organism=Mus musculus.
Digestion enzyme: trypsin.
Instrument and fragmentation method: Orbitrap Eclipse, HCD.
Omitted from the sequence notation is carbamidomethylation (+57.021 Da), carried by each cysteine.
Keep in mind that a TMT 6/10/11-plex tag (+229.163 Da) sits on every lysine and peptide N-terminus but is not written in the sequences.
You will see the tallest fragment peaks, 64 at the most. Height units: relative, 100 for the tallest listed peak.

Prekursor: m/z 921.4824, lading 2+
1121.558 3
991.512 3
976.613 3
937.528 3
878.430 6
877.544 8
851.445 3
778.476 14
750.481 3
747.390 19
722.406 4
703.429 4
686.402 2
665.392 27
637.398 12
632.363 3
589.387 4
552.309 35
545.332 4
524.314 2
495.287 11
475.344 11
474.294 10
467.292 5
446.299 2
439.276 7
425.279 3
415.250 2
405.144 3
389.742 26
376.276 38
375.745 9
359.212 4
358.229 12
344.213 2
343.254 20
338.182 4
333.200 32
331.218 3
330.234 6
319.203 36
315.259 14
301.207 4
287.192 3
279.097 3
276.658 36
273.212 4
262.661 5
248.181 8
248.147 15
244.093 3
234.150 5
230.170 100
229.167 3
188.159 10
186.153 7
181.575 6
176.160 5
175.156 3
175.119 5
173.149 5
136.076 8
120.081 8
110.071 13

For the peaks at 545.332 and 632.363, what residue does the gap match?
It works out to 87.031, which fits serine (S) (residue mass 87.032).

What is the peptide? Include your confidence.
{"LMASDMIESCVK": "99%"}

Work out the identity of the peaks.
| m/z | ion |
|---|---|
| 376.276 | y1+ |
| 475.344 | y2+ |
| 722.406 | y4+ |
| 851.445 | y5+ |
| 343.254 | b1+ |
| 474.294 | b2+ |
| 545.332 | b3+ |
| 632.363 | b4+ |
| 747.390 | b5+ |
| 878.430 | b6+ |
| 991.512 | b7+ |
| 315.259 | a1+ |
| 446.299 | a2+ |
| 405.144 | MASD internal |
| 230.170 | tag ion |
Apparently also in the isolation window: GAHGIIVVYDVTDQESFNNVK, charge 3, m/z 921.83; its peaks: b2+ 358.229, b3+ 495.287, b4+ 552.309, y3+ 589.387, b5+ 665.392, y4+ 703.429, b6+ 778.476, b7+ 877.544, y6+ 937.528, b8+ 976.613